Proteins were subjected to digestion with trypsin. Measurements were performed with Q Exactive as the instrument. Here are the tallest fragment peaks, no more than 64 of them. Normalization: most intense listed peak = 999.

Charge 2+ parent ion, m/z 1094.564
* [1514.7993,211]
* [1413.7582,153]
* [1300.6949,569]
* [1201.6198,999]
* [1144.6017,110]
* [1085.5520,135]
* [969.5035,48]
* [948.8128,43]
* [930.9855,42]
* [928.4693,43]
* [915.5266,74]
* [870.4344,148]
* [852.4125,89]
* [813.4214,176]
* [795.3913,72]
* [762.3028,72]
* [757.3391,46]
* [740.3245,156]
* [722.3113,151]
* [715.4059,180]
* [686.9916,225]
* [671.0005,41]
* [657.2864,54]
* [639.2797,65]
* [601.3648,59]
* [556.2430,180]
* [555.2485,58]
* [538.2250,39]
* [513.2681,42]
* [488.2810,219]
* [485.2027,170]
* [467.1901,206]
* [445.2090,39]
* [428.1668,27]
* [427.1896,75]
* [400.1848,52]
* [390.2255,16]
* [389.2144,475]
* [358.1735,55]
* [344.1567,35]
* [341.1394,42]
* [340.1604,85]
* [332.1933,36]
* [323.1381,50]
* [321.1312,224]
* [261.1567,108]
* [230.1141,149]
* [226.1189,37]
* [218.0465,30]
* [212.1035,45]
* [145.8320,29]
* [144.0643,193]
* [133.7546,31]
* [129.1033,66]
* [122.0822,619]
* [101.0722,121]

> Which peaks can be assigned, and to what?
101.0722: a1
129.1033: y1-18
212.1035: b2-18
230.1141: b2
261.1567: y2
332.1933: y3
340.1604: b3-18
341.1394: b3-17
344.1567: QSGA internal
358.1735: b3
389.2144: y4
427.1896: b4-18
445.2090: b4
485.2027: b5-17
488.2810: y5
555.2485: b6-18
556.2430: b6-17
601.3648: y6
657.2864: b7-17
715.4059: y7
757.3391: b8-18
870.4344: b9-18
915.5266: y9
969.5035: b10-18
1085.5520: precursor-18^2+
1144.6017: y12
1201.6198: y13
1300.6949: y14
1413.7582: y15
1514.7993: y16

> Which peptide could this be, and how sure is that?
QTQSGATTIVGGGDTVNLVGANK 0.99

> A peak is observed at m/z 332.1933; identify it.
m/z 332.1933, ion y3, the last 3 residues (ANK), charge 1+.

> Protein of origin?
Phosphoglycerate kinase (IBLD0013, Q3SE99), residues 361 to 383 (not unique: other genes encoding it, 2).